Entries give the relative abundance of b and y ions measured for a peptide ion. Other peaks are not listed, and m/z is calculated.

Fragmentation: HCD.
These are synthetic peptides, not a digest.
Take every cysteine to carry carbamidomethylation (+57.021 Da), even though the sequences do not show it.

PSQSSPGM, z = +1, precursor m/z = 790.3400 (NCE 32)
185.092   33 b2
207.080   10 y2
304.133   100 y3
313.151   28 b3
391.165   35 y4
400.183   42 b4
487.215   68 b5

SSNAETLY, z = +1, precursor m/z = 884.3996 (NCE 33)
175.071   9 b2
182.081   7 y1
289.114   61 b3
295.165   17 y2
360.151   100 b4
489.194   26 b5
590.242   24 b6
703.326   11 b7

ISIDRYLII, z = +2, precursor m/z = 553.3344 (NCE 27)
132.102   31 y1
201.123   21 b2
245.186   36 y2
374.703   9 b6++
431.245   5 b7++
453.276   5 y7++
677.434   5 y5
748.399   22 b6
792.461   21 y6
861.483   100 b7
905.545   48 y7
974.567   40 b8
992.578   65 y8

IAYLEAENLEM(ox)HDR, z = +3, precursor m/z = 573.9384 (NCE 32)
175.119   35 y1
185.128   100 b2
287.624   2 y4++
290.146   22 y2
348.192   54 b3
352.145   2 y5++
408.687   6 y6++
427.205   31 y3
461.276   3 b4
465.709   18 y7++
530.230   19 y8++
565.748   63 y9++
574.240   33 y4
630.270   89 y10++
686.812   72 y11++
703.283   56 y5
768.343   55 y12++
803.862   32 y13++
816.367   27 y6
904.441   2 b8
930.410   42 y7
1059.452   30 y8
1130.490   40 y9
1259.532   28 y10
1372.616   6 y11

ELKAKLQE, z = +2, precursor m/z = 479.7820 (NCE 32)
148.060   34 y1
243.134   10 b2
276.119   25 y2
285.684   1 b5++
358.719   38 y6++
389.203   12 y3
406.255   38 b7++
415.261   30 y7++
442.266   12 b4
517.298   29 y4
588.335   98 y5
683.445   7 b6
716.430   100 y6
811.504   4 b7
829.514   4 y7

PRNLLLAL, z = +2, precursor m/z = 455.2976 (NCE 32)
132.102   44 y1
203.139   39 y2
241.148   10 b4++
254.161   4 b2
297.690   10 b5++
354.232   5 b6++
368.204   5 b3
481.288   35 b4
594.372   100 b5
707.456   82 b6
778.493   38 b7

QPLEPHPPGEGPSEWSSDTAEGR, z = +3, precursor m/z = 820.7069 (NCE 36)
175.119   9 y1
181.095   6 y3++
232.140   29 y2
339.203   3 b3
361.183   5 y3
432.220   12 y4
468.245   2 b4
533.268   58 y5
648.295   18 y6
661.286   2 y12++
702.357   2 b6
735.327   43 y7
822.359   100 y8
831.356   16 y16++
879.882   56 y17++
948.411   2 y18++
1008.438   56 y9
1137.481   12 y10
1224.513   15 y11
1321.566   7 y12
1378.587   9 y13
1564.651   5 y15
1661.704   8 y16
1758.757   3 y17